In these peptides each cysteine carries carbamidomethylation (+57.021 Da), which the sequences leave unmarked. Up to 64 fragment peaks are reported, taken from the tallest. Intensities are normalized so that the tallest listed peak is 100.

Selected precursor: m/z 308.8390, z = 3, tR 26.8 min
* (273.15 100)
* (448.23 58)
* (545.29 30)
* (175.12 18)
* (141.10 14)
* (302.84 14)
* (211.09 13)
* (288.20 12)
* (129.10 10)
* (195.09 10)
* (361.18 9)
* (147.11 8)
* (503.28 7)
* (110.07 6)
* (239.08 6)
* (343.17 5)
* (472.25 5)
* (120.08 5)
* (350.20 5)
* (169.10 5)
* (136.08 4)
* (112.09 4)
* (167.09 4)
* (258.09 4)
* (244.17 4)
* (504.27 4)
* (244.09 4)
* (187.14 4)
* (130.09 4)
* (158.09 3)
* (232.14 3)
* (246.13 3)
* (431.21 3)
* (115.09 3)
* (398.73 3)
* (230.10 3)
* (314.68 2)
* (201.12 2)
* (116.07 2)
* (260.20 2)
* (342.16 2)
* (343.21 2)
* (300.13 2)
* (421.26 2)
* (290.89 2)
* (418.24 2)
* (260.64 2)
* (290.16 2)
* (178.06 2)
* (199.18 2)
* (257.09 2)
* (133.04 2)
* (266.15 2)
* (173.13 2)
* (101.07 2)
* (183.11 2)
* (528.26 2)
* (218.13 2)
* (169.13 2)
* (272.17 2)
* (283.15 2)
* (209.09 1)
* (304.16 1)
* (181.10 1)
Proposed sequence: QPARPAER
Match confidence: probable, 90%
Modifications: none; Molecular formula: C38H65N15O12; Share of listed intensity explained: 14%; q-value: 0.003; Stretches of unproven order: P5-A6
Interpreted peaks: 175.12 -> y1, 304.16 -> y2, 472.25 -> y4, 314.68 -> y5++, 350.20 -> y6++, 398.73 -> y7++, 266.15 -> y7+++, 158.09 -> y1-NH3, 209.09 -> b2-NH3, 218.13 -> b4-H2O++, 101.07 -> a1, 302.84 -> prec-H2O+++, 112.09 -> imm R-NH3

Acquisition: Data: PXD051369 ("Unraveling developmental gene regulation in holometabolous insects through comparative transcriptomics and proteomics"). Species of origin: Bombyx mori. Conditions of this sample: material: whole animal; time: pupa, day 3 post-pupation; stage: pupa. The digestion used trypsin. The measurements used Orbitrap Exploris 480 as the mass spectrometer and HCD for fragmentation.